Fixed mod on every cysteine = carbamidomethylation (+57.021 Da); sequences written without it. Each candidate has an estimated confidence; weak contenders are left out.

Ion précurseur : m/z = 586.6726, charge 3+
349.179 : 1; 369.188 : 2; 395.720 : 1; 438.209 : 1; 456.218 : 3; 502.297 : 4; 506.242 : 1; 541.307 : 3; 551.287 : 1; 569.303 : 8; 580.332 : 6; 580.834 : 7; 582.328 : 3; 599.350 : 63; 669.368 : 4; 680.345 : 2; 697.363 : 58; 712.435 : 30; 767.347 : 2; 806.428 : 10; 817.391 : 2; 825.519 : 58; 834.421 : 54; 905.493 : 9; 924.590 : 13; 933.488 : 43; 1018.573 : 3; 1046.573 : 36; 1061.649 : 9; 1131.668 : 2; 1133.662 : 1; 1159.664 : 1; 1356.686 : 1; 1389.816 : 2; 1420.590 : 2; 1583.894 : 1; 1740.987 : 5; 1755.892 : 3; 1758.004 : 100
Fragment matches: 502.297 y4+ | 599.350 y5+ | 712.435 y6+ | 825.519 y7+ | 924.590 y8+ | 1061.649 y9+ | 1389.816 y12+ | 369.188 b3+ | 456.218 b4+ | 569.303 b5+ | 697.363 b6+ | 834.421 b7+ | 933.488 b8+ | 1046.573 b9+ | 1159.664 b10+ | 580.332 b10++ | 1583.894 b14+ | 582.328 y5-NH3+ | 438.209 b4-H2O+ | 551.287 b5-H2O+ | 817.391 b7-NH3+ | 541.307 a5+ | 669.368 a6+ | 806.428 a7+ | 905.493 a8+ | 1018.573 a9+ | 1131.668 a10+ | 1758.004 parent+ | 580.834 b10++ M+1
Top candidate: RPDSLQHVLLPVLDR
ID confidence: 0.99
Modified residues: none
Theoretical neutral mass: 1756.9948 Da
Error: +0.7 ppm
Matched intensity: 96%
Backbone bonds with an ion: 10 of 14
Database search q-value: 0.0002
Taxon: Homo sapiens
Neutral mass: 1756.996 Da

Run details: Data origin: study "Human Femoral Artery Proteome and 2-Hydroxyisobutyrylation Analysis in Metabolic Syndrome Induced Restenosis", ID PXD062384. Organism(s): Homo sapiens. The digestion used trypsin. Acquisition instrument: timsTOF Pro. Peaks come from MaxQuant's processed lists, in which most multiply charged fragments are given as 1+.